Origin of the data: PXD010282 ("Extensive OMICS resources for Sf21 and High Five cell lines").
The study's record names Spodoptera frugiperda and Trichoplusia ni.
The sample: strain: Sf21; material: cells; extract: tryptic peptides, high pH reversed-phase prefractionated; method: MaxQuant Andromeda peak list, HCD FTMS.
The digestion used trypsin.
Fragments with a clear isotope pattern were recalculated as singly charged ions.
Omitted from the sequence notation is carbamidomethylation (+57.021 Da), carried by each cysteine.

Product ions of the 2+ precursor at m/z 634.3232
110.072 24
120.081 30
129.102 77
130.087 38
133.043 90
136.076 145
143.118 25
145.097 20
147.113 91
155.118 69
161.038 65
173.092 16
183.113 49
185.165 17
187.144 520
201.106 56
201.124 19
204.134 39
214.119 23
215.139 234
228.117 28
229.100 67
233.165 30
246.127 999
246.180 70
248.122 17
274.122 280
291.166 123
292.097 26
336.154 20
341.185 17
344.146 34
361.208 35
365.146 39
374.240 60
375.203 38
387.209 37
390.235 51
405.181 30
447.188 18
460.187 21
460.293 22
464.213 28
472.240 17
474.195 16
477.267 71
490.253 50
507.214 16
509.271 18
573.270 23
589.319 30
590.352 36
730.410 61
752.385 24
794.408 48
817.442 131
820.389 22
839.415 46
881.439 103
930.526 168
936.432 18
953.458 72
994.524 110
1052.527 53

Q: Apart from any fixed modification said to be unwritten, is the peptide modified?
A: Yes, as follows: oxidation on M6.

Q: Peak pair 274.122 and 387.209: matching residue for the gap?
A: The distance between the peaks is 113.087, which fits the residue mass of leucine or isoleucine (L/I), 113.084.

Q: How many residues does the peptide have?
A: The peptide has 12 residues.

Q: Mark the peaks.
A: y(1) +K 147.113 | y(2) +G 204.134 | y(3) +S 291.166 | y(4) +V 390.235 | y(5) +S 477.267 | y(6) +L 590.352 | y(8) +GM(+15.99) 794.408 | y(9) +S 881.439 | y(10) +L 994.524 | b(2) +CI 274.122 | b(3) +L 387.209 | y(1)-H2O 129.102 | y(1)-NH3 130.087 | y(8)-CH4SO 730.410 | y(9)-CH4SO 817.442 | y(10)-CH4SO 930.526 | a(1) 133.043 | a(2) 246.127 | int LS-H2O 183.113 | int LS 201.124 | int SGM(+15.99) 292.097 | int LSGM(+15.99) 405.181

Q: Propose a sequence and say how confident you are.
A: CILSGM(+15.99)LSVSGK [very strong, 99%]